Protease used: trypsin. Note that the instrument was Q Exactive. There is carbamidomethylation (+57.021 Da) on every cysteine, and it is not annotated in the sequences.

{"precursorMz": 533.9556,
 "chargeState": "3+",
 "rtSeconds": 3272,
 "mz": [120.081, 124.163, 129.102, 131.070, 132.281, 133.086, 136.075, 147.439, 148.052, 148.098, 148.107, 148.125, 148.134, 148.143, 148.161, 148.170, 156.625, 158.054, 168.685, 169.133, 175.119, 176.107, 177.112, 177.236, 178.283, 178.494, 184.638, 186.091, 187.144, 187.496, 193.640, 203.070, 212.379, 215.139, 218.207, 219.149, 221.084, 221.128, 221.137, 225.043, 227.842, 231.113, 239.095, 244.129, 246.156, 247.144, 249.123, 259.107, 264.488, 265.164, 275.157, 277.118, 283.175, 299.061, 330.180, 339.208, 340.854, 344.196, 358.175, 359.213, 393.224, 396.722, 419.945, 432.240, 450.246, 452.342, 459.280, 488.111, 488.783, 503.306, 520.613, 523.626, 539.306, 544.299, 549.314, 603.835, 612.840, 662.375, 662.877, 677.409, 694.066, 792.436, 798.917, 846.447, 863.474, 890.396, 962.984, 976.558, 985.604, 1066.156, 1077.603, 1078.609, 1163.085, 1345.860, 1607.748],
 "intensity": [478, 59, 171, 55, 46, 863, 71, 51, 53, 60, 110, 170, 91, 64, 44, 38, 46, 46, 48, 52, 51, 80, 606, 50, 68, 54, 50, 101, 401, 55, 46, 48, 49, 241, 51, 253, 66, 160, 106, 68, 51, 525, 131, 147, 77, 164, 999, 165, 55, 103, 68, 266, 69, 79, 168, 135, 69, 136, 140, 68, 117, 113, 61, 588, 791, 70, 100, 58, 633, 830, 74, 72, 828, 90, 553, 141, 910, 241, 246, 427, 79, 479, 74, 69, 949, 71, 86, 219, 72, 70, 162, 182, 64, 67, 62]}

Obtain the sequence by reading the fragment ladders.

The precursor at m/z 533.9556 with charge 3+ has a neutral mass of 1598.845 Da.

We read the y series from the C-terminus, starting from water plus a proton (19.018):
y1 175.119: +156.101 = R
y2 246.156: +71.037 = A
y3 393.224: +147.068 = F
y4 450.246: +57.022 = G
y5 549.314: +99.068 = V
y6 677.409: +128.095 = K
y7 792.436: +115.027 = D
y8 863.474: +71.038 = A
y9 976.558: +113.084 = L/I
y10 1077.603: +101.045 = T
MH+ exceeds the last y ion by 522.25, corresponding to a stretch that the mass alone does not identify

Sequence with mass gaps: {522.25}TLADKVGFAR. L stands for leucine or isoleucine, which have the same mass.

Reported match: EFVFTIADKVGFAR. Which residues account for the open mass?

522.25: EFVF, 522.248 by calculation
Its calculated mass is 1598.846 Da, and the precursor gives 1598.845.

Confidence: almost certain, 99%
Peak annotations:
m/z 120.081: Imm-F
m/z 175.119: y1
m/z 187.144: int TI-CO
m/z 215.139: int TI
m/z 219.149: int FV-CO
m/z 244.129: int DK
m/z 246.156: y2
m/z 247.144: int FV
m/z 249.123: a2
m/z 259.107: b2-H2O
m/z 277.118: b2
m/z 339.208: y6(2+)
m/z 358.175: b3-H2O
m/z 393.224: y3
m/z 396.722: y7(2+)
m/z 432.240: y8(2+)
m/z 450.246: y4
m/z 488.783: y9(2+)
m/z 539.306: y10(2+)
m/z 549.314: y5
m/z 603.835: y11-H2O(2+)
m/z 612.840: y11(2+)
m/z 662.375: y12(2+)
m/z 662.877: y12(2+) 13C
m/z 677.409: y6
m/z 792.436: y7
m/z 846.447: y8-NH3
m/z 863.474: y8
m/z 976.558: y9
m/z 1077.603: y10
m/z 1078.609: y10 13C